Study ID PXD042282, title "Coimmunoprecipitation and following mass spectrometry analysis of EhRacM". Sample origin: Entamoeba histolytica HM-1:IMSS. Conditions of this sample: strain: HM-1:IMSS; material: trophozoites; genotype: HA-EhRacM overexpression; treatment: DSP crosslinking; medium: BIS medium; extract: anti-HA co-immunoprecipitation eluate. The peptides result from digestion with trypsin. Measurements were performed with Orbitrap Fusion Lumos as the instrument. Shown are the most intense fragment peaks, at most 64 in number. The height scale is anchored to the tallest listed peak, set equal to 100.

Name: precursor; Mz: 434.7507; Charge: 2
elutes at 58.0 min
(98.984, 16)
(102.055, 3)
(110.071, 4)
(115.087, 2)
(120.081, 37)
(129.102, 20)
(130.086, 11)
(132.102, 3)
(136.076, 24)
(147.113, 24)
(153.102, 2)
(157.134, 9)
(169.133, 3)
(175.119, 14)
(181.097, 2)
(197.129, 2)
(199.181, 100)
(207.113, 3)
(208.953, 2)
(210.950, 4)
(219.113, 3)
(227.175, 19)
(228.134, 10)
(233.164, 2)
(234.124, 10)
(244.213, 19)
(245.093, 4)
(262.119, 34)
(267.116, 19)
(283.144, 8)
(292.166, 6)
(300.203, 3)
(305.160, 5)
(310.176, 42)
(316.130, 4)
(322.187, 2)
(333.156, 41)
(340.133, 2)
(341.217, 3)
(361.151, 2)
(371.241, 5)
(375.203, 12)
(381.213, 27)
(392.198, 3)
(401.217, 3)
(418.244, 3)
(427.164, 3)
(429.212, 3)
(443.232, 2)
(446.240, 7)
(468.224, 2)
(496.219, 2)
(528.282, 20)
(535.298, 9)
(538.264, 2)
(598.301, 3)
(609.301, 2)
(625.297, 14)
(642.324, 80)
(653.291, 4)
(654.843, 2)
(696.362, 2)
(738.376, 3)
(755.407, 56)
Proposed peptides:
#1 LLNFAYK [very strong, 99%]
Modified residues: none | Theoretical neutral mass: 867.4854 Da | Mass error: +1.6 ppm | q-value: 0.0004 | Protein match: Nucleoplasmin-like domain-containing protein (EHI_178460, C4LUR2) | Protein's organism: Entamoeba histolytica | Observed mass: 867.487 Da | Residues whose order the peaks leave open: none
Peak identities: 147.113 -> y1; 310.176 -> y2; 381.213 -> y3; 528.282 -> y4; 642.324 -> y5; 755.407 -> y6; 227.175 -> b2; 341.217 -> b3; 129.102 -> y1-H2O; 130.086 -> y1-NH3; 292.166 -> y2-H2O; 625.297 -> y5-NH3; 738.376 -> y6-NH3; 199.181 -> a2; 219.113 -> int(FA); 228.134 -> int(LN); 234.124 -> int(NF-CO); 262.119 -> int(NF); 333.156 -> int(NFA); 375.203 -> int(LNF); 446.240 -> int(LNFA); 496.219 -> int(NFAY); 120.081 -> imm F; 136.076 -> imm Y